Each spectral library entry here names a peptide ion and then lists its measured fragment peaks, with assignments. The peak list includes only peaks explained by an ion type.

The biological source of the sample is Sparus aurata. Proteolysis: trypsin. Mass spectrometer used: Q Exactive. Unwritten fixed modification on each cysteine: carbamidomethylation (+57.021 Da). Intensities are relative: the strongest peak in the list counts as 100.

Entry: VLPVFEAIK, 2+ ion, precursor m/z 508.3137
[72.0812]=67 immonium V
[84.0446]=5 immonium E-H2O
[84.0810]=14 immonium K-NH3
[86.0966]=100 immonium L/I
[120.0804]=17 immonium F
[129.1018]=18 y1-H2O
[130.0858]=11 y1-NH3
[147.1121]=22 y1
[169.1328]=42 internal-PV-CO
[185.1640]=66 a2
[197.1275]=21 internal-PV
[213.1587]=18 b2
[260.1957]=6 y2
[277.1170]=4 internal-FE
[331.2323]=9 y3
[344.1953]=5 internal-PVF
[348.1534]=14 internal-FEA
[402.2348]=45 y7^2
[460.2737]=5 y4
[473.2372]=9 internal-PVFE
[544.2740]=20 internal-PVFEA
[607.3421]=31 y5
[657.3574]=4 internal-PVFEAI
[706.4097]=15 y6
[803.4617]=26 y7
Confidence: confident

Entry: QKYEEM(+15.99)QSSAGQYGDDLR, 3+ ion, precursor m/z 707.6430
[159.0752]=9 internal-SA
[175.1180]=28 y1
[186.0863]=60 internal-GQ
[239.1488]=12 b2-H2O
[240.1328]=21 b2-NH3
[288.2012]=100 y2
[403.2273]=17 y3
[575.2747]=67 y5
[738.3372]=63 y6
[849.3708]=10 y7-NH3
[866.3955]=15 y7
[906.3878]=10 y8-NH3
[923.4158]=51 y8
[994.4528]=26 y9
[1081.4885]=24 y10
[1168.5188]=16 y11
Confidence: confident

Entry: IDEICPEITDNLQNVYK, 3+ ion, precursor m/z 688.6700
[147.1122]=100 y1
[201.1224]=58 a2
[229.1172]=68 b2
[310.1745]=47 y2
[358.1591]=82 b3
[387.1313]=52 internal-CPE
[518.1895]=33 internal-DEIC
[523.2864]=36 y4
[651.3455]=48 y5
[878.4698]=36 y7
[993.4940]=44 y8
[1094.5425]=66 y9
Confidence: confident

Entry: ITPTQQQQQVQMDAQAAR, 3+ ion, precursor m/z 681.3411
[175.1180]=26 y1
[187.1431]=36 a2
[199.1064]=11 internal-TP
[200.1381]=10 internal-QV-CO
[215.1378]=33 b2
[228.1329]=11 internal-QV
[246.1553]=11 y2
[257.1227]=20 internal-QQ
[309.1535]=14 internal-PTQ-H2O
[317.1915]=15 y3
[327.1640]=21 internal-PTQ
[385.1828]=11 internal-QQQ
[436.7038]=14 y8-H2O^2
[445.2500]=14 y4
[455.2222]=17 internal-PTQQ
[516.2861]=67 y5
[583.2812]=14 internal-PTQQQ
[631.3124]=60 y6
[711.3373]=12 internal-PTQQQQ
[762.3515]=77 y7
[797.4141]=9 b7
[872.3952]=11 y8-H2O
[873.3829]=25 y8-NH3
[890.4095]=100 y8
[989.4766]=32 y9
[1117.5304]=15 y10
Confidence: confident

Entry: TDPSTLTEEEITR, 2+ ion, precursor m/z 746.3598
[175.1181]=24 y1
[189.0860]=16 a2
[217.0806]=18 b2
[286.1378]=17 a3
[537.2751]=19 y9-H2O^2
[638.3212]=50 y11^2
[647.3340]=22 y5
[776.3737]=33 y6
[877.4212]=100 y7
[990.5042]=38 y8
[1091.5511]=46 y9
[1178.5822]=39 y10
[1275.6370]=26 y11
Confidence: confident

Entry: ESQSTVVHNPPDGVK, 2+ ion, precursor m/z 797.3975
[129.1018]=15 y1-H2O
[130.0857]=16 y1-NH3
[147.1121]=25 y1
[199.0704]=8 b2-H2O
[212.1019]=8 internal-NP
[216.0968]=15 internal-SQ
[246.1804]=6 y2
[252.1083]=5 internal-HN
[303.2011]=25 y3
[327.1282]=19 b3-H2O
[345.1377]=6 b3
[515.2078]=9 b5-H2O
[515.2807]=11 y5
[594.3223]=10 y6-H2O
[612.3322]=100 y6
[614.2731]=11 b6-H2O
[680.8464]=7 y13-NH3^2
[726.3743]=32 y7
[788.3876]=29 parent-H2O^2
[863.4324]=35 y8
[868.4103]=13 b8
[962.5009]=32 y9
[964.4409]=10 b9-H2O
[982.4554]=20 b9
[1061.5686]=14 y10
[1162.6128]=11 y11
[1249.6459]=13 y12
Confidence: confident